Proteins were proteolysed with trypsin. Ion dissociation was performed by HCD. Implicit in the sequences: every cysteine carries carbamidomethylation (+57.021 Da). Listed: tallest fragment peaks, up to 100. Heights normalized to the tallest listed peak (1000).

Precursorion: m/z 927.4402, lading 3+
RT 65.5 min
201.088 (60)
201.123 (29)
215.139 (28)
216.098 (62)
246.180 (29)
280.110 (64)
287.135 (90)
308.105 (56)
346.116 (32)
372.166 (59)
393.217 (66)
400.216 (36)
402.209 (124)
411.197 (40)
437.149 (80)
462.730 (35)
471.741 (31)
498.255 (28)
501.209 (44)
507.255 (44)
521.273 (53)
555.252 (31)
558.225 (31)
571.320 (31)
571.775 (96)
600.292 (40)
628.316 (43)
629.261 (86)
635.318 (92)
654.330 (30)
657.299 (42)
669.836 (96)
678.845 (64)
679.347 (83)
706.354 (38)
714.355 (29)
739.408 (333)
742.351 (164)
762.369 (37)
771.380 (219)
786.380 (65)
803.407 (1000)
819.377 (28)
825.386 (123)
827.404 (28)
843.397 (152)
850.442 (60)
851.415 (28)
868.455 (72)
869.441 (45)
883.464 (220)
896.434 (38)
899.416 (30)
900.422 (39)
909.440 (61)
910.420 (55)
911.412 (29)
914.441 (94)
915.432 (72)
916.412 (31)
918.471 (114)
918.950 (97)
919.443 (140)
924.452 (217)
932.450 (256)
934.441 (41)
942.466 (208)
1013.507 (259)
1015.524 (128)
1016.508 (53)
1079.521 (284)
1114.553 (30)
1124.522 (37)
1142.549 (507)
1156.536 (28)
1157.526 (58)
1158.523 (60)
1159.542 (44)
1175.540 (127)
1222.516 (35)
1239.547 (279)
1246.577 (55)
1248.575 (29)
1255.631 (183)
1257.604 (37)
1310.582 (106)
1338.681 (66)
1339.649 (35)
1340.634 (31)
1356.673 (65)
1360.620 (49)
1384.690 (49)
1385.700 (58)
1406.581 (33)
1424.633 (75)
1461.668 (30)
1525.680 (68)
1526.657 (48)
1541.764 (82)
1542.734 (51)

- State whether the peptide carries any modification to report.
  Yes. On the peptide: oxidation on M22.

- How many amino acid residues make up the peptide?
  24 residues long.

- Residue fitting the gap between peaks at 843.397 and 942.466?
  That is a gap of 99.069, so it matches valine (V) (residue mass 99.068).

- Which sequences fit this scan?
  AYHEQLTVAEITNACFEPANQM(ox)VK
Confidence: 99%
Also possible: none found

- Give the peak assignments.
  internal AE	201.088
internal TV	201.123
internal LT	215.139
internal TN	216.098
y2	246.180
internal CF-CO	280.110
internal TNA	287.135
internal CF	308.105
internal NAC	346.116
b3	372.166
y3	393.217
internal ITNA	400.216
y7++	402.209
internal PANQ	411.197
internal CFE	437.149
b8-H2O++	462.730
b8++	471.741
b9-H2O++	498.255
b4	501.209
b9++	507.255
y4	521.273
y5-CH4SO	571.320
b10++	571.775
b11++	628.316
b5	629.261
y5	635.318
internal PANQM(ox)V	657.299
b12-H2O++	669.836
b12++	678.845
b12++ isotope	679.347
y6	706.354
a6	714.355
y7-CH4SO	739.408
b6	742.351
b14-H2O++	762.369
b14++	771.380
y7-NH3	786.380
y7	803.407
b7-H2O	825.386
b7	843.397
y8-CH4SO	868.455
y16-NH3++	911.412
y8-H2O	914.441
y8-NH3	915.432
b16-NH3++	916.412
b8-H2O	924.452
y8	932.450
b8	942.466
b9	1013.507
y9-CH4SO	1015.524
y9	1079.521
a10	1114.553
b10-H2O	1124.522
b10	1142.549
y10-NH3	1222.516
y10	1239.547
b11	1255.631
y11	1310.582
b12-H2O	1338.681
b12-NH3	1339.649
b12	1356.673
y12-CH4SO	1360.620
y12	1424.633
y13-CH4SO	1461.668
y13	1525.680
b14	1541.764

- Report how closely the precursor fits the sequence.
  Taking 927.4388 as the calculated m/z, the error equals +1.5 ppm.

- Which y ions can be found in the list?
  y2, y3, y4, y5, y6, y7, y8, y9, y10, y11, y12 and y13.